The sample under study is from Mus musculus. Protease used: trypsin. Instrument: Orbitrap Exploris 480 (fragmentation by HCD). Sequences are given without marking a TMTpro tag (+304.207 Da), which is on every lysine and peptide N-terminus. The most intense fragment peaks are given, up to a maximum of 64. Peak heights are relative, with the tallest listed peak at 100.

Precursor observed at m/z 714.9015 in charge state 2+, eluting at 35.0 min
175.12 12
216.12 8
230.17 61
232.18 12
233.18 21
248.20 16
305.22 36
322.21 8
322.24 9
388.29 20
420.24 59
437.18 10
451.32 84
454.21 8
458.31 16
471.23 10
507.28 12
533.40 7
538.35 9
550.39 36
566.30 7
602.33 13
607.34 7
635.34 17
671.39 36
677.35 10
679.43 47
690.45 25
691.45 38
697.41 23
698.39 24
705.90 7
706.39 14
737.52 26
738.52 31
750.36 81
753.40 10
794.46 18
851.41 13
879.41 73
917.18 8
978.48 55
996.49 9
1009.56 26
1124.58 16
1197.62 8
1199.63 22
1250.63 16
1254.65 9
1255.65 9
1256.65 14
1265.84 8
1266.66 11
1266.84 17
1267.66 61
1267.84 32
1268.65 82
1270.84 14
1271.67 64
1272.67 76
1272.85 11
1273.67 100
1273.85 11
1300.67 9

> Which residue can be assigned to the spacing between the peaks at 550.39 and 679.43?
Observed difference: 129.04. Matching residue: glutamate (E). Residue mass: 129.04.

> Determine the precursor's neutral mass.
1427.788 Da, obtained as 2 × (m/z − 1.00728).

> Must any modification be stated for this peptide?
No reportable modification.

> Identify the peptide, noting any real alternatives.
{"DSQDEVK": "high"}

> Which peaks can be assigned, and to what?
- cleaved tag, 305.22
- b(1), 420.24
- y(1), 451.32
- b(2), 507.28
- y(2), 550.39
- a(3), 607.34
- b(3), 635.34
- y(3), 679.43
- precursor-H2O²⁺, 705.90
- precursor-NH3²⁺, 706.39
- b(4), 750.36
- y(4), 794.46
- a(5), 851.41
- b(5), 879.41
- b(6), 978.48
- y(6), 1009.56

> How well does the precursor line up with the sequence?
Theoretical m/z = 714.8949, thus error = +9.2 ppm.

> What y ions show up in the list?
y1, y2, y3, y4 and y6.